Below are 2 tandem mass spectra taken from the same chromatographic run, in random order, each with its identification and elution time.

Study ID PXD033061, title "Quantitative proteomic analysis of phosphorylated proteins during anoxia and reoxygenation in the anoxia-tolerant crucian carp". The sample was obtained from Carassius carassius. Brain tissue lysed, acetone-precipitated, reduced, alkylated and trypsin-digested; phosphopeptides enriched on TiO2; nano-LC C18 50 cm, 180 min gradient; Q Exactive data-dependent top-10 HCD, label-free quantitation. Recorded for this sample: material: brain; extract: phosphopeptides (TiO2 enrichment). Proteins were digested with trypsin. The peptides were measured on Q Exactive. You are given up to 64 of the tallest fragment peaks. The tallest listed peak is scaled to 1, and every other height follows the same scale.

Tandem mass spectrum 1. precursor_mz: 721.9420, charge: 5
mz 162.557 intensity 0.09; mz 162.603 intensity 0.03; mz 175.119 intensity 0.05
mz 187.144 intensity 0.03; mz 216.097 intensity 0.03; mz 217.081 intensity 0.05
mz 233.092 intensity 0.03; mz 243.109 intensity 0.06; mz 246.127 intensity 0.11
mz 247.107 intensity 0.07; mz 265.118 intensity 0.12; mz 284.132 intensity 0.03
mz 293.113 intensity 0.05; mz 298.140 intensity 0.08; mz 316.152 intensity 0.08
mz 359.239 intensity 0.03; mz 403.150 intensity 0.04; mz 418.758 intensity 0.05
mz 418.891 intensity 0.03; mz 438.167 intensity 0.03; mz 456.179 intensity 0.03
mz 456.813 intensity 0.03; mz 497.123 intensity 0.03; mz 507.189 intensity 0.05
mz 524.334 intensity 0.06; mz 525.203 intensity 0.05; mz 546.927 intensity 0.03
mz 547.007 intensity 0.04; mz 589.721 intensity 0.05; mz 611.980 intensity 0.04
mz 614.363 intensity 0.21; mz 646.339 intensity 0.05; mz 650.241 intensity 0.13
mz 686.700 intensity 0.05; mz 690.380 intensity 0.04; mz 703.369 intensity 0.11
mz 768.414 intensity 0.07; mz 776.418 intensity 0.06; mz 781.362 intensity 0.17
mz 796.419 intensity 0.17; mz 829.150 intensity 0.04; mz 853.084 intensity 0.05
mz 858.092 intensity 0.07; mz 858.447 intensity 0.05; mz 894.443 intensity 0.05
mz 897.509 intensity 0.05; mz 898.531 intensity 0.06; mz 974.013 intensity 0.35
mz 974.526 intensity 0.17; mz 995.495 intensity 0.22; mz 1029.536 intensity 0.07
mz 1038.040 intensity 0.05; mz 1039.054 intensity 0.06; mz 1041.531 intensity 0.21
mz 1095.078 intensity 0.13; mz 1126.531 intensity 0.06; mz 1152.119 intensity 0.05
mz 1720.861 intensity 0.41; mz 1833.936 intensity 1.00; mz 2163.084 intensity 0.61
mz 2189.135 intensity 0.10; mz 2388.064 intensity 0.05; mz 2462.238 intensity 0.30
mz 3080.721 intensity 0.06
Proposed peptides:
#1 EYYSEADASQC[Carbamidomethyl]INQILESVNHIHQHDIVHR (very high, 99%)
Identified fragments: y15 = 1833.936; y14 = 1720.861; y16++ = 974.013; y20 = 2462.238; y8 = 1041.531; y13++ = 796.419; y18++ = 1095.078; a2 = 265.118; y11++ = 703.369; y18 = 2189.135; internal-ESV-H2O = 298.140; internal-ESV = 316.152; y17-NH3++ = 1029.536; y6 = 776.418; y4 = 524.334; internal-NQ = 243.109; y17++ = 1038.040; y10++ = 646.339; internal-SE = 217.081; b4-H2O = 525.203; b2 = 293.113; y1 = 175.119; y15+++ = 611.980; internal-SQ = 216.097; b3 = 456.179; b3-H2O = 438.167
tR = 124.8 min

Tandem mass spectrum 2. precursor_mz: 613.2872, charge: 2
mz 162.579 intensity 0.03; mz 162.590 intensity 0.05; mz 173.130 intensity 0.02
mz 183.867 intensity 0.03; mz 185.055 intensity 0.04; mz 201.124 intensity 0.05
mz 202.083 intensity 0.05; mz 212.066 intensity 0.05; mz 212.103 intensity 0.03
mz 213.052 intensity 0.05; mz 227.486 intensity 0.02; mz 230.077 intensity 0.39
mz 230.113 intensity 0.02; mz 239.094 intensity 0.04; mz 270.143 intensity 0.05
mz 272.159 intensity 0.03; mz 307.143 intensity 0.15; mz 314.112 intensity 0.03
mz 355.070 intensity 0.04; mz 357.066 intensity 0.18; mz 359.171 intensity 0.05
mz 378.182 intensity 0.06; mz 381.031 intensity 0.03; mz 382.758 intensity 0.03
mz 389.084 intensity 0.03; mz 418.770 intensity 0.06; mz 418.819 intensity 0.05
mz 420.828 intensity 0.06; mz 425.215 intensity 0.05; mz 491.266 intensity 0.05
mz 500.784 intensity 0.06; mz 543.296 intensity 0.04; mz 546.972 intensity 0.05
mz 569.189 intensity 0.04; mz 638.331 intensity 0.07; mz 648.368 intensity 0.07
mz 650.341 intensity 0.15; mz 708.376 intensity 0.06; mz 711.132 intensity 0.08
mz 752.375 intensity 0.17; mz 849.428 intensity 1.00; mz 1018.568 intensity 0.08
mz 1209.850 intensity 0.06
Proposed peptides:
#1 DNFPNFLAC[Carbamidomethyl]K (very high, 99%)
Identified fragments: y7 = 849.428; b2 = 230.077; y6 = 752.375; y2 = 307.143; y5 = 638.331; y3 = 378.182; b2-H2O = 212.066; y4 = 491.266; y7++ = 425.215; internal-NFP = 359.171; a2 = 202.083; b2-NH3 = 213.052; internal-PNFLA = 543.296; internal-PN = 212.103
tR = 103.6 min